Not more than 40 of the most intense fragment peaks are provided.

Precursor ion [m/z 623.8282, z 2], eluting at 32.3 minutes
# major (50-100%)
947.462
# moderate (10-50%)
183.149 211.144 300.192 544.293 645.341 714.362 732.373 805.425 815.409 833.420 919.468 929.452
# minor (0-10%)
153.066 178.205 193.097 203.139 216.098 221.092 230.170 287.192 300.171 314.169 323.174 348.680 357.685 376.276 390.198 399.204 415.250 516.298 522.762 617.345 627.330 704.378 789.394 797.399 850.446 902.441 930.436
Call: (+229.16)-GQETSTNPIA
How sure: very strong
Mods: a TMT 6/10/11-plex tag on the N-terminus | Molecular formula: C49[13C]4H88N13[15N]O20 | Monoisotopic mass: 1245.6404 Da | Precursor error: +1.2 ppm | Share of listed intensity explained: 81% | Protein: Isocitrate dehydrogenase [NADP] cytoplasmic (Idh1, O88844) | Location: 322-331 | Species: Mus musculus | Measured neutral mass: 1245.642 Da | Order not shown by the fragments: I9-A10
Identified fragments:
- 183.149: internal-PI-CO
- 203.139: y2
- 211.144: internal-PI
- 216.098: internal-TN
- 230.170: intact tag
- 287.192: b1
- 300.192: y3
- 415.250: b2
- 516.298: a3
- 544.293: b3
- 617.345: a4
- 627.330: b4-H2O
- 645.341: b4
- 704.378: a5
- 714.362: b5-H2O
- 732.373: b5
- 805.425: a6
- 815.409: b6-H2O
- 833.420: b6
- 919.468: a7
- 929.452: b7-H2O
- 930.436: b7-NH3
- 947.462: b7

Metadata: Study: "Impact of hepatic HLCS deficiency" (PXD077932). Species: Mus musculus. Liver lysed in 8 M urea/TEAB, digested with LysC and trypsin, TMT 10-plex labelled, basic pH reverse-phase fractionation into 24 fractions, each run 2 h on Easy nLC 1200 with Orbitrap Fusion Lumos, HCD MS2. Sample conditions: run type: fraction series; material: liver; genotype: Hlcs floxed; time: 24 h fasted; tmt mix: eGFP-injected control and iCre-injected Hlcs liver knockout; fraction: 3. The proteins were cleaved with trypsin. How were the spectra acquired? On Orbitrap Fusion Lumos, using HCD.